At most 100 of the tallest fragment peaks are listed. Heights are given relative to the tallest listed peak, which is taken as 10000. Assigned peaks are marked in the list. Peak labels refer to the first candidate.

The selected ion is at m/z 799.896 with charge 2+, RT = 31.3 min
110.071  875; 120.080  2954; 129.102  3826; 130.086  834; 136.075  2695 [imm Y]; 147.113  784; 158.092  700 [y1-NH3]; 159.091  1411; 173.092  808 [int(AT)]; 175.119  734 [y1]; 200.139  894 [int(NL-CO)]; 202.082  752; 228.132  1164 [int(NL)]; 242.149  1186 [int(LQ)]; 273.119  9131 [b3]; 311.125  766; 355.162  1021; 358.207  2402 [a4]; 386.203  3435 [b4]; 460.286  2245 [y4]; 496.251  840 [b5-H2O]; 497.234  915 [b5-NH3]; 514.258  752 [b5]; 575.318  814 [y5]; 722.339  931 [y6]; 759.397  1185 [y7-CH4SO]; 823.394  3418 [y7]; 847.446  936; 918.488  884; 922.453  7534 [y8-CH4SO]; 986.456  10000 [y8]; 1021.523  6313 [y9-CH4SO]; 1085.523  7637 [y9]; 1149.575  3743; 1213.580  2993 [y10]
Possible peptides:
#1 TGNLQVYTM[+15.9949]DLATR, 0.99
Modified residues: oxidation on M9
Formula: C67H111N19O24S
Monoisotopic mass: 1597.7770 Da
Explained intensity: 79%
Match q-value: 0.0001
Precursor neutral mass: 1597.777 Da

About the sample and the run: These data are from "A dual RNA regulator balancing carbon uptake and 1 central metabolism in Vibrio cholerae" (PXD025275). In terms of species, the sample is from Vibrio cholerae O1 biovar El Tor str. N16961. Sample conditions: material: cell lysate immunoprecipitate; genotype: wild type with empty vector control; treatment: anti-FLAG pull-down; medium: LB; time: mid-log phase. The peptides come from proteins digested with trypsin. Instrument = Q Exactive Plus; fragmentation = HCD.